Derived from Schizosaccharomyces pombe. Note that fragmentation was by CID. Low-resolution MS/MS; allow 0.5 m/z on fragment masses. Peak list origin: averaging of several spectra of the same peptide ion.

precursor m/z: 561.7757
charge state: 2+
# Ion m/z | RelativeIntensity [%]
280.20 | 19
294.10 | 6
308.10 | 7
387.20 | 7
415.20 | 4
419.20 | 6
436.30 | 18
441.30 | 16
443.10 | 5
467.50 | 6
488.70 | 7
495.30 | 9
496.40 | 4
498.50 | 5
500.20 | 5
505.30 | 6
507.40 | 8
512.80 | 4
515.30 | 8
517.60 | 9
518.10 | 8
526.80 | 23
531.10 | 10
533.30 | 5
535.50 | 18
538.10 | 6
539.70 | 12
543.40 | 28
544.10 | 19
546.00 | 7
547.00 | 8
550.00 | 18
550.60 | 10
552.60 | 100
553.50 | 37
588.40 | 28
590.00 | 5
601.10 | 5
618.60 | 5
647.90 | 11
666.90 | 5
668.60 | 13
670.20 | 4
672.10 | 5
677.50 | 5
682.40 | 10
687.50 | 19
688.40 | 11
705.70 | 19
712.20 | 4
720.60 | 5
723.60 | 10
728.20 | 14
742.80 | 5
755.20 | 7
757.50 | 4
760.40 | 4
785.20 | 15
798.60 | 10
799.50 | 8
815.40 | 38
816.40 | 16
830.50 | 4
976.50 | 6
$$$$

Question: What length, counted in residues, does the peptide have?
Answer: It has 8 residues.

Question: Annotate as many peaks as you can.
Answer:
- y3, 441.30
- y4, 588.40
- y5, 687.50
- y6, 815.40
- b2, 308.10
- b3, 436.30
- b5, 682.40
- b7, 976.50
- b3-NH3, 419.20
- a2, 280.20
- p-H2O²⁺, 552.60
- y5+i, 688.40
- y6+i, 816.40

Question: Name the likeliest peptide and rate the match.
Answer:
1. C(+57.02)FQVFFFK | 99%

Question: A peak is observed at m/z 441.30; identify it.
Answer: Peak at m/z 441.30, assigned y3: the last 3 residues (FFK), charge 1+.

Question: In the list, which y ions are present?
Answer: y3, y4, y5 and y6.

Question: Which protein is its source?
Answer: Nucleolar complex-associated protein 3 (noc3, O94288), residues 636 to 643.

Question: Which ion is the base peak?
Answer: The peak at m/z 552.60 is assigned to p-H2O²⁺, which represents the whole peptide after loss of water.